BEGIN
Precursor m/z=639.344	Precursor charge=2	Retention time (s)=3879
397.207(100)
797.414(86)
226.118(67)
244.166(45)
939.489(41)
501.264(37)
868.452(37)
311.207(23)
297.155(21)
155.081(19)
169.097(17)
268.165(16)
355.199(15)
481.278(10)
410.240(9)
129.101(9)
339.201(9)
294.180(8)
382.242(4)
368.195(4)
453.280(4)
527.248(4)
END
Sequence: GPALAAPAQPGEAK
Confidence in the match: fairly confident
Modified residues: none
Chemical formula: C56H92N16O18
Calculated monoisotopic mass: 1276.6776 Da
Backbone bonds with an ion: 6 of 13
Order not fixed by the main ion series: G1-P2, P7-Q9, P10-K14
Matched peaks:
* 797.414 = y8
* 226.118 = b3
* 939.489 = y10
* 501.264 = y5
* 868.452 = y9
* 311.207 = a4
* 297.155 = int PAQ
* 155.081 = b2
* 169.097 = int PA
* 481.278 = b6
* 410.240 = b5
* 129.101 = y1-H2O
* 339.201 = b4
* 382.242 = a5
* 368.195 = int APAQ
* 453.280 = a6

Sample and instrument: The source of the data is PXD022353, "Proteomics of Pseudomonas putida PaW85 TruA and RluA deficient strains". The sample originates from Pseudomonas putida KT2440. Experimental condition: strain: PaW85 (KT2440 isogenic); material: whole cells; genotype: rluA deletion; medium: M9 glucose + casamino acids; time: mid-log phase. The proteins had been digested by trypsin. What were the spectra measured on? LTQ Orbitrap XL.